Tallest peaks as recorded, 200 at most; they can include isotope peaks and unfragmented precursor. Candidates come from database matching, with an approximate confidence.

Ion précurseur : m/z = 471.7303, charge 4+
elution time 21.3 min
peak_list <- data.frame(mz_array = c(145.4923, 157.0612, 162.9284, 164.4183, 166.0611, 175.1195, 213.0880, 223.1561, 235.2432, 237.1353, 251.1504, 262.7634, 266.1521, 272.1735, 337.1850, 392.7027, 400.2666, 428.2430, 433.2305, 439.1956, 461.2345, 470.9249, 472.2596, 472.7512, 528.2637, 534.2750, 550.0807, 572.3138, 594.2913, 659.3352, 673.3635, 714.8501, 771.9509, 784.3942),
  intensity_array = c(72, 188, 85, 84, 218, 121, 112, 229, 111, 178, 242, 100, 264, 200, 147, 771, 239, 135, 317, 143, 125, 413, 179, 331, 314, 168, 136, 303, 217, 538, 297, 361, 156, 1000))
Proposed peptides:
  SDVHQPDALHPDGDKPR | 0.99
PTMs: none | Monoisotopic mass: 1882.8922 Da | Precursor error: -0.0 ppm | Matched intensity: 57% | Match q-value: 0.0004 | Neutral mass: 1882.892 Da
Annotated peaks: y1 175.1195, PD internal 213.0880, LH-CO internal 223.1561, VH internal 237.1353, LH internal 251.1504, y2 272.1735, y7(2+) 392.7027, y3 400.2666, b4 439.1956, y8(2+) 461.2345, y14(3+) 528.2637, y5 572.3138, y12(2+) 659.3352, y13-NH3(2+) 714.8501, y7 784.3942

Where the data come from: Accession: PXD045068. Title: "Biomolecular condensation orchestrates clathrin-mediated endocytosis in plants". The origin of the sample is Arabidopsis thaliana. Experimental condition: strain: PSB-D; material: cell suspension culture. Proteins were cut into peptides with trypsin. The mass spectrometer was Q Exactive.